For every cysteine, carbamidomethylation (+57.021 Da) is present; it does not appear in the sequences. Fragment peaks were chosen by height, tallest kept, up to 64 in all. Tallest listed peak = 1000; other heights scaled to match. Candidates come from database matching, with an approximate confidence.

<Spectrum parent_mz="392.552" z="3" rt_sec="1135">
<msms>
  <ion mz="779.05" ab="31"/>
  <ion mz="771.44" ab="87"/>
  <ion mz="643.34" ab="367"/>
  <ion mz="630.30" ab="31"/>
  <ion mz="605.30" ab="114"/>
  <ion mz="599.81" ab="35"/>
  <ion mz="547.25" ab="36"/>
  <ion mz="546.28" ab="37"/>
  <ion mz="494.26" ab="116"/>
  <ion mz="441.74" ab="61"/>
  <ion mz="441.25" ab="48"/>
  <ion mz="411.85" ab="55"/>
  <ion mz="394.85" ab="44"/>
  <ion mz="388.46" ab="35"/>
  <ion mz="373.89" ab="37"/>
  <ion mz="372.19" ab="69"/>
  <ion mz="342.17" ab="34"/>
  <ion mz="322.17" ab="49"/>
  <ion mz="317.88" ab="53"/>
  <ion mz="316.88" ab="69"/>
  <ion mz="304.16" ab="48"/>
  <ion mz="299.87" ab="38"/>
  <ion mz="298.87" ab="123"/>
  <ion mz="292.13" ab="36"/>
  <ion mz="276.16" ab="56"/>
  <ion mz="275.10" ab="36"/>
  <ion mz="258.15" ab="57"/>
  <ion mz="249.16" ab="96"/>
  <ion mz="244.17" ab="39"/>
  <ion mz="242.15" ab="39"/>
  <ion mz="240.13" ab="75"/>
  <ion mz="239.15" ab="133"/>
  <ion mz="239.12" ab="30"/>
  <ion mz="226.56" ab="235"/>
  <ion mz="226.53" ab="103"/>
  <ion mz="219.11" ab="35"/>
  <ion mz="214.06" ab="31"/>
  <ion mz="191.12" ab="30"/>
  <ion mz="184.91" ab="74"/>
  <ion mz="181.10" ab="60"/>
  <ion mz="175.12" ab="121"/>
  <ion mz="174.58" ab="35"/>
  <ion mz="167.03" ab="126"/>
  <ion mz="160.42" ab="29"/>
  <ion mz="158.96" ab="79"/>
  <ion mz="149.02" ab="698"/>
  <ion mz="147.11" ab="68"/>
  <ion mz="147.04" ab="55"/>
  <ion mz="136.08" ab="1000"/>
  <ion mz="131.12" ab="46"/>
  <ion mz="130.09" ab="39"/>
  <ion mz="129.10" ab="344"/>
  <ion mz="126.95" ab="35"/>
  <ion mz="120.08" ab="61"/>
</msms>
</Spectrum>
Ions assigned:
175.12: y1
304.16: y2
546.28: y4
643.34: y5
322.17: y5++
771.44: y6
441.25: y7-H2O++
441.74: y7-NH3++
249.16: a2
136.08: Imm-Y
First choice: YLQKPLEER
Assignment confidence: high, 98%
PTMs: none
Calculated monoisotopic mass: 1174.6346 Da
Intensity explained: 35%
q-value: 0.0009

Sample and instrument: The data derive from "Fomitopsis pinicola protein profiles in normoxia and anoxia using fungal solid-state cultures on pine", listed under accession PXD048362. Origin (species): Fomitopsis pinicola. The protease here was trypsin. Mass spectrometer used: Orbitrap Exploris 480.